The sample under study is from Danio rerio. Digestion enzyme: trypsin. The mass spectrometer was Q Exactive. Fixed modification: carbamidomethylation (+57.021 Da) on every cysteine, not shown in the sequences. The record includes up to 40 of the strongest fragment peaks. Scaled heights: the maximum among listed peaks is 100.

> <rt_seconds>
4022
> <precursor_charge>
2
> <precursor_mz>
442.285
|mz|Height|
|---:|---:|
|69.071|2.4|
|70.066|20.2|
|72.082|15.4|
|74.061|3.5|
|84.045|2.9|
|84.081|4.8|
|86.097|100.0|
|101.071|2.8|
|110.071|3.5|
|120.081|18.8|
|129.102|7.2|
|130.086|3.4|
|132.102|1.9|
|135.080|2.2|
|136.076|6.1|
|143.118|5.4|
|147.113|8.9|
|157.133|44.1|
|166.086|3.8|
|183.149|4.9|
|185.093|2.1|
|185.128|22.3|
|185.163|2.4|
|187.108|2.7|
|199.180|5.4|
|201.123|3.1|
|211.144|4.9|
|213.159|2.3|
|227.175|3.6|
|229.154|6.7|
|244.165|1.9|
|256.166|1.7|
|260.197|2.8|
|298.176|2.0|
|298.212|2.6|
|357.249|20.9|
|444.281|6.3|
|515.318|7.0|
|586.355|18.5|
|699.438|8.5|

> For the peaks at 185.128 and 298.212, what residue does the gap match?
gap=113.084; residue=leucine or isoleucine (L/I); residue mass=113.084

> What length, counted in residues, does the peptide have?
9 residues.

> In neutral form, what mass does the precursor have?
882.555 Da, where the mass equals 2 times (m/z − 1.00728).

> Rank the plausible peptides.
ALIAASPLK (very strong)

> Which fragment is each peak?
70.066 -> imm P, 84.081 -> imm K-NH3, 86.097 -> imm L/I, 129.102 -> y1-H2O, 130.086 -> y1-NH3, 147.113 -> y1, 157.133 -> a2, 183.149 -> internal PL-CO, 185.093 -> internal SP, 185.128 -> b2, 199.180 -> internal LI-CO, 211.144 -> internal PL, 227.175 -> internal LI, 256.166 -> internal IAA, 260.197 -> y2, 298.176 -> internal SPL, 298.212 -> b3, 357.249 -> y3, 444.281 -> y4, 515.318 -> y5, 586.355 -> y6, 699.438 -> y7

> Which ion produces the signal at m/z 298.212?
m/z 298.212 is labelled b3, which refers to the first 3 residues (ALI), charge 1+.

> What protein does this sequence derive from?
Succinate--CoA ligase [ADP-forming] subunit beta, mitochondrial (sucla2, Q6PBI0), residues 421 to 429.

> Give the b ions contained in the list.
b2 and b3.

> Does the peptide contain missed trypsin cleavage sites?
None present.